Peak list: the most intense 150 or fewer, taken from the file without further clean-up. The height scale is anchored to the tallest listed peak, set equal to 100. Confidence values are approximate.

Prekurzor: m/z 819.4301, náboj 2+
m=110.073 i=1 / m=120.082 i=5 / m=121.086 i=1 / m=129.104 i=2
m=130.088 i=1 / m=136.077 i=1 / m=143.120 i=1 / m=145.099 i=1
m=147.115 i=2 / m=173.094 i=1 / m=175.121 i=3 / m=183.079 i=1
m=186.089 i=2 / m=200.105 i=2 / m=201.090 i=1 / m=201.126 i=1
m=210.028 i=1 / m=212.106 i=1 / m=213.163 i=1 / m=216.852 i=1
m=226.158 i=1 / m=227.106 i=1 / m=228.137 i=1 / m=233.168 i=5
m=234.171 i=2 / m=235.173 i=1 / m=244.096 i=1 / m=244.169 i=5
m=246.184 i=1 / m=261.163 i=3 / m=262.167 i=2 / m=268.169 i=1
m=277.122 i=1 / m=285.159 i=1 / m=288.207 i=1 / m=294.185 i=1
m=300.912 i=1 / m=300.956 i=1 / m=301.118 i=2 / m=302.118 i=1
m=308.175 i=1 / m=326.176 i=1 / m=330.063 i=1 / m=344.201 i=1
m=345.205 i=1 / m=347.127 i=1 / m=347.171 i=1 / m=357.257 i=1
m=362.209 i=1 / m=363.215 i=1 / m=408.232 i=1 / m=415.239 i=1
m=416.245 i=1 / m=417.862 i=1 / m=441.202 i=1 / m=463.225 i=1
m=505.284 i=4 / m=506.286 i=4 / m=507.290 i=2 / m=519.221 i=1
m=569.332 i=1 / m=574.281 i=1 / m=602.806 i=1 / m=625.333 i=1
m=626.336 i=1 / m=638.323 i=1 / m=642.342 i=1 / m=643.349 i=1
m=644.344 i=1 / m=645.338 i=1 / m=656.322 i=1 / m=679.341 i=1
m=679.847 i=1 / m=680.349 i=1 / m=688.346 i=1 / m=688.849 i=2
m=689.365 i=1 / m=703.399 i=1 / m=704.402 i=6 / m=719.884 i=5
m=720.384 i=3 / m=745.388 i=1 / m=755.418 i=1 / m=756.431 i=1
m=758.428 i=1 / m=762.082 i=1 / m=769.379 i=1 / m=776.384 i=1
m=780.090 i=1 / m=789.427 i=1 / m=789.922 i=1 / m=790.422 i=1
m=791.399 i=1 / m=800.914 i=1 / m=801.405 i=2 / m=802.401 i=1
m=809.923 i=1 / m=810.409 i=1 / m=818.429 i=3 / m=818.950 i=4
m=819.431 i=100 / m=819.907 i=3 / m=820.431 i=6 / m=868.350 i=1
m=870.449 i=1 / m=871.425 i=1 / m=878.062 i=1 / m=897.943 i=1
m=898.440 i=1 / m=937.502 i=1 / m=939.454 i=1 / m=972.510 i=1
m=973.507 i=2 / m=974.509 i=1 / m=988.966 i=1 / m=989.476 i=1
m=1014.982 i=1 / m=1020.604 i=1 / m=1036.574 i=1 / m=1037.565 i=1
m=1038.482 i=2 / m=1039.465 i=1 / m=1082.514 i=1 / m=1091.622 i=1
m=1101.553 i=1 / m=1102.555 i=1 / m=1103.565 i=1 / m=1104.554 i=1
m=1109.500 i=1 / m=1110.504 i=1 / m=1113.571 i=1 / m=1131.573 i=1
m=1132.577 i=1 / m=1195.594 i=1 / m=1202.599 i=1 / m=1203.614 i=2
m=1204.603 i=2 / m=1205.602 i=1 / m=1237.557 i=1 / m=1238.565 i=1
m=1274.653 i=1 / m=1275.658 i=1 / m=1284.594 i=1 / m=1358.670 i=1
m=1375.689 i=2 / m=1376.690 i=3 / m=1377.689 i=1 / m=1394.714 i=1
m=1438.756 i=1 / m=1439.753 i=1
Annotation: 129.10 y1-H2O+; 130.09 y1-NH3+; 147.12 y1+; 183.08 b2-NH3+; 200.11 b2+; 226.16 y2-H2O+; 244.17 y2+; 326.18 internal PEV; 357.26 y3+; 362.21 y7-H2O++; 441.20 internal PEVD; 569.33 y5+; 688.85 b13-H2O++; 719.88 y13++; 720.38 y13++ isotope; 819.43 prec++; 1376.69 b13-H2O+; 1377.69 b13-H2O+ isotope; 1394.71 b13+; 1438.76 y13+; 1439.75 y13+ isotope
Sequence: AQPEVDKEATPDIPK
Conf.: 99%
Lower-ranked matches: none in contention
Formula: C71H116N18O26 | Error: +9.0 ppm | Share of listed intensity explained: 48% | Cleavages seen: 5 of 14 | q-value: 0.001 | Protein's organism: Leuconostoc gelidum | Measured neutral mass: 1636.846 Da

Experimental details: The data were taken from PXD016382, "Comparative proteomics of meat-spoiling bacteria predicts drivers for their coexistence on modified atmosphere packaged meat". Conditions of this sample: material: bacterial cells; medium: meat simulation medium; time: exponential growth phase. Enzyme used for proteolysis: trypsin. Recorded with HCD fragmentation (instrument: Q Exactive HF-X).